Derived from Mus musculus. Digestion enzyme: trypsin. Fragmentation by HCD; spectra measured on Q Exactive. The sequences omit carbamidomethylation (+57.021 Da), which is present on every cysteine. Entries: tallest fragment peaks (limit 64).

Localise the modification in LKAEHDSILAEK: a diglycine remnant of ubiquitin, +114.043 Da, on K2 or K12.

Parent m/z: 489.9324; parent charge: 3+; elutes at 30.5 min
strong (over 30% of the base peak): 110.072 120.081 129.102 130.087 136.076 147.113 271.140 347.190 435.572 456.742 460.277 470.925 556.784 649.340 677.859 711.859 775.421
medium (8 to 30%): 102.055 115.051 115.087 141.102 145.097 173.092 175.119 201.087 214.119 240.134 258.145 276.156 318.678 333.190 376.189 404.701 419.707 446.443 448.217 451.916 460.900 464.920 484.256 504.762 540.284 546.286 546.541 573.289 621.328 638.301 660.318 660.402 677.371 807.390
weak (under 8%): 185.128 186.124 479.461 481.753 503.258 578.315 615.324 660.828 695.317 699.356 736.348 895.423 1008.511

Modification site K2, peptide LK[+114.0429]AEHDSILAEK. The evidence from y1 at 147.113, y3 at 347.190 and y10++ at 556.784 fits K2 and not K12.

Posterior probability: 99%
Fragment assignments:
- y1, 147.11
- y2, 276.16
- y3, 347.19
- y4, 460.28
- y7, 775.42
- y8++, 456.74
- y10++, 556.78
- b6++, 404.70
- b7, 895.42
- b7++, 448.22
- b8, 1008.51
- b8++, 504.76
- y1-H2O, 129.10
- y1-NH3, 130.09
- y2-H2O, 258.15
- parent-NH3+++, 484.26
- imm. E, 102.06
- imm. H, 110.07